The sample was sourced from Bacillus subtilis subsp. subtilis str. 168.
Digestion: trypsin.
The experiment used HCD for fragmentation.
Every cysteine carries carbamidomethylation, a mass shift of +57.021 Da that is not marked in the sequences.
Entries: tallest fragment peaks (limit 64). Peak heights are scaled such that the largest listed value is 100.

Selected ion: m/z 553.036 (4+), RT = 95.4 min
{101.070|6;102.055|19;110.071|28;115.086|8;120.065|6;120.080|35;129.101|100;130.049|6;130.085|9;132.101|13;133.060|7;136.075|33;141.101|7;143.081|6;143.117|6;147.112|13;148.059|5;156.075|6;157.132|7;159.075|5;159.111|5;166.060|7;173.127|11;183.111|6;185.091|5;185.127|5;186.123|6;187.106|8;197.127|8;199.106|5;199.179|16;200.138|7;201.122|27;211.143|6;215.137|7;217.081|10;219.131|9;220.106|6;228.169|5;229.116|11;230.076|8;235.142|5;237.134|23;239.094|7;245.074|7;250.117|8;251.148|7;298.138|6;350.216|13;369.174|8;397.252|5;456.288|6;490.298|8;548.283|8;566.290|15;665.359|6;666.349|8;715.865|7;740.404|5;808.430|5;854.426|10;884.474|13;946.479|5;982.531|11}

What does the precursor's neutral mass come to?
Taking the proton mass 1.00728 off the m/z and then multiplying by 4 gives 2208.115 Da.

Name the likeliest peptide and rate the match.
VHISEVADNYVKDINDHLK
Est. probability: 0.99
Not ruled out: n/a

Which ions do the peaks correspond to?
- 129.101: y1-H2O
- 136.075: Y immonium
- 110.071: H immonium
- 237.134: b2
- 102.055: E immonium
- 566.290: b5
- 350.216: b3
- 147.112: y1
- 982.531: y8
- 854.426: y7
- 130.085: y1-NH3
- 219.131: b4(2+)
- 548.283: b5-H2O
- 665.359: b6
- 397.252: y3